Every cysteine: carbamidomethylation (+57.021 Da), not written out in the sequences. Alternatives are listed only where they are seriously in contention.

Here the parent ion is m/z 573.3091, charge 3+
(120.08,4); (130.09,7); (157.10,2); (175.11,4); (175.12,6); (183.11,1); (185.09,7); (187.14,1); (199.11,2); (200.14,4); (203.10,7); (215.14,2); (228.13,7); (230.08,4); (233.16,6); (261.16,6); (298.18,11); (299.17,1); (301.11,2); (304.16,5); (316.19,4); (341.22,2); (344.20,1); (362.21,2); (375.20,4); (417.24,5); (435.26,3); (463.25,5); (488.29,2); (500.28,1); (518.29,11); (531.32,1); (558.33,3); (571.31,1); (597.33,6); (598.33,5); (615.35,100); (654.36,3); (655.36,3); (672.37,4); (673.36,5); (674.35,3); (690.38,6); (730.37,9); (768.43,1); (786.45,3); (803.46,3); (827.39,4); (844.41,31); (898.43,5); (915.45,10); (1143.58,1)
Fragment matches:
y2: 304.16
y3: 417.24
y4: 518.29
y5: 615.35
y6: 730.37
y7: 844.41
y8: 915.45
b2: 203.10
b3: 316.19
b4: 463.25
b6: 690.38
y4-H2O: 500.28
y5-H2O: 597.33
y5-H2O++: 299.17
y7-NH3: 827.39
y8-NH3: 898.43
b2-H2O: 185.09
b3-H2O: 298.18
b5-H2O: 558.33
b6-H2O: 672.37
b7-NH3: 786.45
a2: 175.11
a4: 435.26
internal-TL-CO: 187.14
internal-PT: 199.11
internal-LN-CO: 200.14
internal-TL: 215.14
internal-LN: 228.13
internal-ND: 230.08
internal-LF-CO: 233.16
internal-LF: 261.16
internal-AND: 301.11
internal-LNL: 341.22
internal-TLF-H2O: 344.20
internal-TLF: 362.21
internal-FLN: 375.20
internal-LFLN: 488.29
imm(F): 120.08
Proposed sequence: TTLFLNLANDPTIER - almost certain, 99%
PTMs: none | Molecular formula: C76H124N20O25 | Share of listed intensity explained: 87% | Bond coverage: 11 of 14 | Protein: Vacuolar proton pump subunit B (SMACR_06242, A0A8S8ZRD6) | Location: 232-246 | Protein's organism: Sordaria macrospora | Stretches of unproven order: L5-N6, E14-R15

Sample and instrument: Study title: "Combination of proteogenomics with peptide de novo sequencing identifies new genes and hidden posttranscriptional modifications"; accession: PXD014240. The analysed material came from Sordaria macrospora. Recorded for this sample: strain: R19027 (wild type); genotype: wild type; genome: PRJNA391581; material: mycelium; time: 7 days; medium: BMM liquid medium; method: trypsin digestion, pH 8. The peptides result from digestion with trypsin.